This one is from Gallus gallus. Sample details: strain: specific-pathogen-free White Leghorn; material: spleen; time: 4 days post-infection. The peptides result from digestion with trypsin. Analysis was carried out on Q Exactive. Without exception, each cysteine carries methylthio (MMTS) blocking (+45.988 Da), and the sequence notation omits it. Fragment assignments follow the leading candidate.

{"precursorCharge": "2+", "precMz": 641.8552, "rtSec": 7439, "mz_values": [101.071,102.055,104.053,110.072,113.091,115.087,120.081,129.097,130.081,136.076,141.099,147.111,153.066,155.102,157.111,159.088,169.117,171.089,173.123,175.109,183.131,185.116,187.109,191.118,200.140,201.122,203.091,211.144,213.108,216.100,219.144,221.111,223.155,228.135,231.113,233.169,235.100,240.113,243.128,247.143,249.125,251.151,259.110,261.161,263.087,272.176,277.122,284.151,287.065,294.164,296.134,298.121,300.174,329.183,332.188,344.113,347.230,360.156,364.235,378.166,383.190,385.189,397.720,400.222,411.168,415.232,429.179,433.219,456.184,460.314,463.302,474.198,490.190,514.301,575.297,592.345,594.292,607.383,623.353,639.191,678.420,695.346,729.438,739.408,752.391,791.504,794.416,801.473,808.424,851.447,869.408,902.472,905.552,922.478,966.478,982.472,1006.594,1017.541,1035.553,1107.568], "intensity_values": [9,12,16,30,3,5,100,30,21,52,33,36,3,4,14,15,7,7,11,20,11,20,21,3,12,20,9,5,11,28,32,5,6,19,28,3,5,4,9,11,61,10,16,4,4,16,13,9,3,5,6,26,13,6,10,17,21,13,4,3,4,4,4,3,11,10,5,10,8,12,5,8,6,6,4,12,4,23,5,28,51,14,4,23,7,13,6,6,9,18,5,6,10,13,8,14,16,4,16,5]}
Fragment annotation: 147.111: y1, 347.230: y3, 460.314: y4, 607.383: y5, 678.420: y6, 791.504: y7, 905.552: y8, 1006.594: y9, 277.122: b2, 378.166: b3, 259.110: b2-H2O, 360.156: b3-H2O, 474.198: b4-H2O, 102.055: a1, 249.125: a2, 329.183: int(TNI), 400.222: int(TNIA), 120.081: imm(F)
Best match: EFTNIAFLTVK
Conf.: secure
Elemental formula: C61H95N13O17
Error: -0.8 ppm
Intensity explained: 30%
Bond coverage: 8 of 10
Order taken from the database: E1-F2, T9-V10